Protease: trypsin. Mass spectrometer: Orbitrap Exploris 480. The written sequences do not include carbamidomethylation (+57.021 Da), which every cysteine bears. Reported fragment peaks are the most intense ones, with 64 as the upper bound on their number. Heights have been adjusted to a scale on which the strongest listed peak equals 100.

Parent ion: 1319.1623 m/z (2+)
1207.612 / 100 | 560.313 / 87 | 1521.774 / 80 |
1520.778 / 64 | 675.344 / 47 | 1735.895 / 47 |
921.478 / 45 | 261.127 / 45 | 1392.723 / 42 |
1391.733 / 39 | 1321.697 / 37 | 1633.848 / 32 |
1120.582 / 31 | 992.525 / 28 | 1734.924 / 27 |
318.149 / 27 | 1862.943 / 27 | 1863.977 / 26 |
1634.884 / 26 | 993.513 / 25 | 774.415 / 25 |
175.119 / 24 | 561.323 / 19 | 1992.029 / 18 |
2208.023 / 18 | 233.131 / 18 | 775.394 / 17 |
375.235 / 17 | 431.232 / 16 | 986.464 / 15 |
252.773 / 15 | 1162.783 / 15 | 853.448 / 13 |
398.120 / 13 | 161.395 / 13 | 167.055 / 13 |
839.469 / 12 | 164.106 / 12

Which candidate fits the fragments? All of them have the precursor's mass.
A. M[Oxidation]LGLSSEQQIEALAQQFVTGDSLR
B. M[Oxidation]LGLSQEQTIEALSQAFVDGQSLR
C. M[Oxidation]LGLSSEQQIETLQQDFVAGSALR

The answer is B, M[Oxidation]LGLSQEQTIEALSQAFVDGQSLR. For the b and y ions, the match counts are 5 for A, 18 for B and 4 for C.

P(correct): 99%
Peak identities: y1 at 175.119, a2 at 233.131, b2 at 261.127, b3 at 318.149, y3 at 375.235, b4 at 431.232, y5 at 560.313, y6 at 675.344, y7 at 774.415, y8 at 921.478, b9-H2O at 986.464, y9 at 992.525, y10 at 1120.582, y11 at 1207.612, y13 at 1391.733, y14 at 1520.778, y14 isotope at 1521.774, y15 at 1633.848, y16 at 1734.924, y17 at 1862.943, y18 at 1992.029